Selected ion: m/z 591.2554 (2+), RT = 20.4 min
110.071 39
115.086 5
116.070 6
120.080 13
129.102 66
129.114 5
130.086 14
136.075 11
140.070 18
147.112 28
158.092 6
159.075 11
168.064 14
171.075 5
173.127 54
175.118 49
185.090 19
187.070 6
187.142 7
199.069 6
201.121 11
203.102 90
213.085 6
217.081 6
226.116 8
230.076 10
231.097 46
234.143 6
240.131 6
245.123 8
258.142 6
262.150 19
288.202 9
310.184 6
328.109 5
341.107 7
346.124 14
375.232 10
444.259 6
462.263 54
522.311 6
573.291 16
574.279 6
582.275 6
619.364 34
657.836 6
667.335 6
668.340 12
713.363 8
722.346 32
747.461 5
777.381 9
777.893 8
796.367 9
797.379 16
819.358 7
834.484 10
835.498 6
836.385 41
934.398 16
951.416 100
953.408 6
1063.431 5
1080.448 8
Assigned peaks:
ion	m/z
y1	175.118
y2	262.150
y3	375.232
y4	462.263
y6	722.346
y7	836.385
y8	951.416
y9	1080.448
b2	231.097
b3	346.124
y1-17	158.092
y2-17	245.123
y4-18	444.259
y5-18	573.291
y5-17	574.279
y7-17	819.358
y8-17	934.398
y9-17	1063.431
b2-18	213.085
b3-18	328.109
a2	203.102
internal-SI-28	173.127
internal-ES-18	199.069
internal-SI	201.121
internal-ES	217.081
internal-DN	230.076
R immonium	129.114
Candidate sequences:
* TEDNMESISR 0.99
Modifications: none; Elemental formula: C45H76N14O21S; Theoretical neutral mass: 1180.5030 Da; Precursor error: -5.7 ppm; Share of listed intensity explained: 58%; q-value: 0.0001

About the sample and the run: The protease used was trypsin. Spectra from Orbitrap Exploris 480, fragmentation method HCD.